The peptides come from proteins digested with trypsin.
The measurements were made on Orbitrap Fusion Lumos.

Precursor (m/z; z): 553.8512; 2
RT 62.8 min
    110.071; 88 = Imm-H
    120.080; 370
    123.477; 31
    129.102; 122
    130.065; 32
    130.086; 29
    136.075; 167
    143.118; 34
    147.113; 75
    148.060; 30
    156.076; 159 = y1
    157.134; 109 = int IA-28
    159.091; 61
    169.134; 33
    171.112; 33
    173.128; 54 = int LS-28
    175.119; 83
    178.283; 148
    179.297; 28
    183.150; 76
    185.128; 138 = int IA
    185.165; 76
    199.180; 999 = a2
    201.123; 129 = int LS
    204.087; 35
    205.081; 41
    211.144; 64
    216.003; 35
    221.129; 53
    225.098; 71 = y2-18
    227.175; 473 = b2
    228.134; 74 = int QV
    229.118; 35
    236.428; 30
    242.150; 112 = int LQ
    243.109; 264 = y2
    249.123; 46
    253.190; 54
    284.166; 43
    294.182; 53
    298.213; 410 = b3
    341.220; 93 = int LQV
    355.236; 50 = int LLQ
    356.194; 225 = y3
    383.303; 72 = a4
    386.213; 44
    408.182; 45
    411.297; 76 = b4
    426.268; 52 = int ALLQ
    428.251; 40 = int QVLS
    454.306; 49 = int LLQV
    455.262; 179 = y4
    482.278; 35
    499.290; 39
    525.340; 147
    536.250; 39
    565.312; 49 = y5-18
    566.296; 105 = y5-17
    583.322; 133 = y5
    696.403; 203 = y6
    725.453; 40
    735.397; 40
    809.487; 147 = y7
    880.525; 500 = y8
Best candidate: LIALLQVLSH (0.99)
PTMs: none
Theoretical neutral mass: 1105.6859 Da
Intensity explained: 68%
Bonds covered: 8 of 9
Neutral mass: 1105.688 Da
Order not shown by the fragments: none